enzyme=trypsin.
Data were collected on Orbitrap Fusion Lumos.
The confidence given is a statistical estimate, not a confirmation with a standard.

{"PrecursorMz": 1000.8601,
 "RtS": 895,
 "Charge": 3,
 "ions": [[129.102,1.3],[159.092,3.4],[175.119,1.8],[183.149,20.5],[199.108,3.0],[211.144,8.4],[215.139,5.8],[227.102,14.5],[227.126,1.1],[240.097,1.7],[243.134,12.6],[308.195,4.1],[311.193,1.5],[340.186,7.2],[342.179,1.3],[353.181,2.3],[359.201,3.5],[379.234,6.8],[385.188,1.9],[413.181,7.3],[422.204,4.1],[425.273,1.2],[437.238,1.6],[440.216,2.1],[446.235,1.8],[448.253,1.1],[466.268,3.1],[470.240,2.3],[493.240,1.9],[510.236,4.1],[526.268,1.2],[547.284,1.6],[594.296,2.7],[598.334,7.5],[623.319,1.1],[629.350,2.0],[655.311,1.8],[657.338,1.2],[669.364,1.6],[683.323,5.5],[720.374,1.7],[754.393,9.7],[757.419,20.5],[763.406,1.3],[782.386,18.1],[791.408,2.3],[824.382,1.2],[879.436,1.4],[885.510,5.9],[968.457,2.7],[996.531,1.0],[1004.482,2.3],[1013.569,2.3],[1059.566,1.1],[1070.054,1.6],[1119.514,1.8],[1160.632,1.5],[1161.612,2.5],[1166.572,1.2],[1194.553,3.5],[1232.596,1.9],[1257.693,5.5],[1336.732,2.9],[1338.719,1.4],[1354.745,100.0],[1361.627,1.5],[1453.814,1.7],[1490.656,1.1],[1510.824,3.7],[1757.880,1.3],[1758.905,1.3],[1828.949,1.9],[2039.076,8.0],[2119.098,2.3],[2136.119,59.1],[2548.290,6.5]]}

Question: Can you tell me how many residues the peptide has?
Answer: 27 amino acid residues.

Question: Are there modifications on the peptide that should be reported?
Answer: Yes. Reportable: carbamidomethylation on C13.

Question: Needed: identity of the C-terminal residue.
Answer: Arginine (R).

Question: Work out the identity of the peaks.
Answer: 159.09 W immonium, 175.12 y1, 183.15 int. PI-CO, 199.11 int. EP-CO, 211.14 int. PI, 215.14 a2, 227.10 int. EP, 243.13 b2, 308.20 int. PIP, 340.19 b3, 342.18 y3-NH3, 359.20 y3, 379.23 int. PPLA, 413.18 int. PEW, 437.24 int. EPIP, 446.24 y4, 466.27 int. PPLAS, 470.24 int. PPFQ, 510.24 int. PEWP, 526.27 int. IPEW, 547.28 y5, 598.33 int. PPFQK, 623.32 int. PIPEW, 629.35 y11^2+, 669.36 y12-NH3^2+, 720.37 int. PIPEWP, 757.42 y7, 885.51 y8, 996.53 y9-NH3, 1013.57 y9, 1059.57 b9, 1160.63 y10, 1161.61 y21^2+, 1257.69 y11, 1336.73 y12-H2O, 1354.75 y12, 1453.81 y13, 1510.82 y14, 1757.88 y16, 1828.95 y17, 2039.08 y19, 2119.10 y20-NH3, 2136.12 y20, 2548.29 y23

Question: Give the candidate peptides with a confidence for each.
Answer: LEPIPEWPPLASC(cam)GVPPFQKPLTSPSR
Chance of being right: 0.99

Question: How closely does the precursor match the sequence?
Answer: The m/z calculates to 1000.8599, so the error is +0.2 ppm.

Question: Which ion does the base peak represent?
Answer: It is y12 at m/z 1354.745: the last 12 residues (PPFQKPLTSPSR), charge 1+.